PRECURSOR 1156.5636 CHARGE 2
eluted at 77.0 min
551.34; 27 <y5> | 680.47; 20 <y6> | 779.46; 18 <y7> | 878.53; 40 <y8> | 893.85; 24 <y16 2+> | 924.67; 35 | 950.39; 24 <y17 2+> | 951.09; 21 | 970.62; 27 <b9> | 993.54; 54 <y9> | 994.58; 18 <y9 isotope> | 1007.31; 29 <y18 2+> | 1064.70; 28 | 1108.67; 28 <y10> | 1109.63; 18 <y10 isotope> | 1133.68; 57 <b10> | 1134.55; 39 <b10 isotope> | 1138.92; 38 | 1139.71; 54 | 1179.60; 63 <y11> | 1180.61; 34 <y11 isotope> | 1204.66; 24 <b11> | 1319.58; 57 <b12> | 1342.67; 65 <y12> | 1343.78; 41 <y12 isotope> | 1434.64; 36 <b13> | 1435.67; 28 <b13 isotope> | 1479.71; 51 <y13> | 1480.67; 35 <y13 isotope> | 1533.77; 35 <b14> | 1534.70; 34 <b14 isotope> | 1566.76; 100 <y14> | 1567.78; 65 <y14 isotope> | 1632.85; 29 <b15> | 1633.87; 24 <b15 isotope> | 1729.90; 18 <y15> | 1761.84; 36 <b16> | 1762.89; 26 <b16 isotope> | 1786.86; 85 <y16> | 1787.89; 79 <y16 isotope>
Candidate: GQNLLGYSHYADDVVESFVAK
Posterior probability: 99%
Modifications: none
Chemical formula: C104H154N26O34
Calculated mass: 2311.1121 Da
Explained intensity: 89%
Bond coverage: 14 of 20
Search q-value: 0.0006

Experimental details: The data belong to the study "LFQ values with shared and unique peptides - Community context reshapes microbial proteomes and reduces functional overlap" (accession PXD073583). Sample details: medium: YCFA medium. Protein digestion was performed with trypsin. Peptides were fragmented with CID. MS2 resolution: low (0.5 m/z tolerance).